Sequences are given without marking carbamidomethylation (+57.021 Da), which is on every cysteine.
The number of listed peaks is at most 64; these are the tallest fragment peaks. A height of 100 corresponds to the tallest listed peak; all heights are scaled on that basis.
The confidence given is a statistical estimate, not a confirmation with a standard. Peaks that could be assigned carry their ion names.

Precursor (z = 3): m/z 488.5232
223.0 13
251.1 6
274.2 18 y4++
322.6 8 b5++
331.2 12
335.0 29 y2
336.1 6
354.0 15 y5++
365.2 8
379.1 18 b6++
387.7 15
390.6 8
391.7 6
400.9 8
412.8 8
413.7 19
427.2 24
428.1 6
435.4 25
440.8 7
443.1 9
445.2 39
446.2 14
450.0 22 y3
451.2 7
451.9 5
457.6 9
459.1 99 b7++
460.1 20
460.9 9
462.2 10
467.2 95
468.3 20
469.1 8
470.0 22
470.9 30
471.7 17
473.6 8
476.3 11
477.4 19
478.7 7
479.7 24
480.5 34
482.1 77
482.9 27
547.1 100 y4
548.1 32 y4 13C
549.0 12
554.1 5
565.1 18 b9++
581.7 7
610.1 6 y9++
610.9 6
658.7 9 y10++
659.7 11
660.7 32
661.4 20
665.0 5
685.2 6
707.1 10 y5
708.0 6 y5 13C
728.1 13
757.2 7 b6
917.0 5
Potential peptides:
* M(+15.99)PDHM(+15.99)LCPDCR: very high
Modified residues: oxidation on M1 and oxidation on M5; Elemental formula: C56H90N18O20S4; Precursor mass error: +1.1 ppm; Cleavages seen: 7 of 10; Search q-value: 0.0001; Precursor neutral mass: 1462.548 Da; Order not fixed by the main ion series: D3-M5, C10-R11

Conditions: Untargeted LC-MS runs of samples labelled Opuntia (prickly pear cactus), in two groups coded E and EndoR that were acquired on different occasions. The protein sample was treated with trypsin for digestion. Note that fragmentation was by CID. Fragment tolerance: 0.5 m/z.